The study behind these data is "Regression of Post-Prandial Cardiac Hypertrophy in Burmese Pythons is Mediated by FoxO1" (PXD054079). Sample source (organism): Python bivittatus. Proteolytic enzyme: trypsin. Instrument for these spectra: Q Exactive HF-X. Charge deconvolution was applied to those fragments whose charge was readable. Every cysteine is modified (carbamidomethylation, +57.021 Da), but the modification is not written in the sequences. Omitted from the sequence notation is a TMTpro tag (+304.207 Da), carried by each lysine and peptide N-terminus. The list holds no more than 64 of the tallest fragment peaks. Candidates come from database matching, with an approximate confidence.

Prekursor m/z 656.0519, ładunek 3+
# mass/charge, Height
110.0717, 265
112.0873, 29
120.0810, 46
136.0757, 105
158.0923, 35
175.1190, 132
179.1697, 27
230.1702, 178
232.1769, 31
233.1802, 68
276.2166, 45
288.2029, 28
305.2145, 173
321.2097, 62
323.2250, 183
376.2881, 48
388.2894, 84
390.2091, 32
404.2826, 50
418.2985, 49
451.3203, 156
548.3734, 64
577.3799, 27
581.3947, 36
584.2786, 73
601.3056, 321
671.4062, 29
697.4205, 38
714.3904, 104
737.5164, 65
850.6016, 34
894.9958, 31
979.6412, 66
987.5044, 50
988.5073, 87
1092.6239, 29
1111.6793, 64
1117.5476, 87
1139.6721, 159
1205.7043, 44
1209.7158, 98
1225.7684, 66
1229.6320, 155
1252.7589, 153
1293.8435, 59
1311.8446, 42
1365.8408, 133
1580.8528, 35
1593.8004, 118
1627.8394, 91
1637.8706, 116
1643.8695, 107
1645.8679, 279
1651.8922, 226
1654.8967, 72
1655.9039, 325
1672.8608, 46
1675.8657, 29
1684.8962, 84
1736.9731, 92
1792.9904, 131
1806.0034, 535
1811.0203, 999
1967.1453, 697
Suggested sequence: KLECILPNGTGR
Match confidence: 99%
Next best: none in contention
Modifications: only the fixed ones
Elemental formula: C73[13C]14H150N20[15N]4O24S
Intensity explained: 22%
Backbone bonds with an ion: 8 of 11
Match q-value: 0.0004
Source protein: Nidogen-2 (NID2, A0A9F2WB29)
Protein's organism: Python bivittatus
Observed mass: 1965.134 Da
Fragment annotation: 112.0873: immonium R-NH3; 158.0923: y1-NH3; 175.1190: y1; 305.2145: tag ion; 390.2091: y4; 584.2786: y6-NH3; 601.3056: y6; 714.3904: y7; 737.5164: b1; 850.6016: b2; 979.6412: b3; 987.5044: y9; 1111.6793: a4; 1139.6721: b4; 1229.6320: y11; 1252.7589: b5; 1365.8408: b6